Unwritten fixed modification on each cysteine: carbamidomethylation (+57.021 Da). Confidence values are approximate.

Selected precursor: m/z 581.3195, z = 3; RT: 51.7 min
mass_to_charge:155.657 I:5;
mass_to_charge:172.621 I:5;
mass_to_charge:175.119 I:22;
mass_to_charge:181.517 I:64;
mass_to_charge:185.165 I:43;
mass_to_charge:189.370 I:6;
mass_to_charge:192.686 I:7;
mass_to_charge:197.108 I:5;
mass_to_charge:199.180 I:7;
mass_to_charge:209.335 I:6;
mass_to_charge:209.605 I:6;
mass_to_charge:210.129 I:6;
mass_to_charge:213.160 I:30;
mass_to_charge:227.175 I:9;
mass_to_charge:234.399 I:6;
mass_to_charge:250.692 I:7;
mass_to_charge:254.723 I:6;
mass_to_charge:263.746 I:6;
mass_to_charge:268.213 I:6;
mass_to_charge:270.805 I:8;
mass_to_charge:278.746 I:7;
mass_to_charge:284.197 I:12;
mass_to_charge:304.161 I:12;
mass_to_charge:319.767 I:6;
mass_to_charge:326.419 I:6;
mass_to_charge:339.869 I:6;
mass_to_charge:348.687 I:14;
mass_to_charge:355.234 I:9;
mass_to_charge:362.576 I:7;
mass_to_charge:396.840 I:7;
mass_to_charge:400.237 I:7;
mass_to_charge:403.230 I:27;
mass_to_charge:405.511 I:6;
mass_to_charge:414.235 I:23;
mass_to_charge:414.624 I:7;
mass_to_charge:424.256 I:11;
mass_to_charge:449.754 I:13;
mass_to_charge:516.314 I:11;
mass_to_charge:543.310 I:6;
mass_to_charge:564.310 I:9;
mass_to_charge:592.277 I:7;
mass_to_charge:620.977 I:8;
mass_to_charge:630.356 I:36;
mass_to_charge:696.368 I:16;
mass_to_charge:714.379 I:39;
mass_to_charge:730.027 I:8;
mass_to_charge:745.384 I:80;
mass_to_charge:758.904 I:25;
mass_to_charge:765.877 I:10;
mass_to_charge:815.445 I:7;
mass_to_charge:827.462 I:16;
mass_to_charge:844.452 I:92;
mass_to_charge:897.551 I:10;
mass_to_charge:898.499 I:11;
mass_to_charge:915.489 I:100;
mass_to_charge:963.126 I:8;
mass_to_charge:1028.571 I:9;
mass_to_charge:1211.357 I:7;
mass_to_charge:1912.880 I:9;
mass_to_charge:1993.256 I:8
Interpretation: VLAASASNIAVDNLVER
Certainty: secure
Precursor mass error: -0.2 ppm
Intensity explained: 59%
Source protein: DNA helicase (CHLRE_10g442650v5, A0A2K3DAL4)
Protein positions: 370-386
Protein's organism: Chlamydomonas reinhardtii
Precursor neutral mass: 1740.937 Da
Stretches of unproven order: V1-L2, S5-N8
Explained peaks: y1 at 175.119; y2 at 304.161; y3 at 403.230; y4 at 516.314; y5 at 630.356; y6 at 745.384; y7 at 844.452; y8 at 915.489; y9 at 1028.571; b2 at 213.160; b3 at 284.197; b4 at 355.234; b8 at 714.379; b9 at 827.462; b10 at 898.499; b5-18 at 424.256; b8-18 at 696.368; a2 at 185.165

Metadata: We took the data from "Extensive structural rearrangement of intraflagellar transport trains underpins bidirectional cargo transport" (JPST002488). The origin of the sample is Chlamydomonas reinhardtii. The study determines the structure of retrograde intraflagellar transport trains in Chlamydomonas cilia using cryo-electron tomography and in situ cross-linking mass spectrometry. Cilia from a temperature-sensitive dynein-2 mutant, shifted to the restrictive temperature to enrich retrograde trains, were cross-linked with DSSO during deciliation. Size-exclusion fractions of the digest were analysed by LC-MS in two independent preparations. Conditions of this sample: strain: CC-4422 (dhc1b-3, mt+); genotype: dhc1b-3 temperature-sensitive dynein-2 heavy chain mutant; material: cilia; treatment: 34 °C for 10 hours, in situ DSSO cross-linking; medium: Tris-acetate-phosphate (TAP); extract: DSSO cross-linked peptides, size exclusion chromatography fraction; fraction: SEC C4. The proteins were cleaved with trypsin. The mass spectrometer was Orbitrap Eclipse.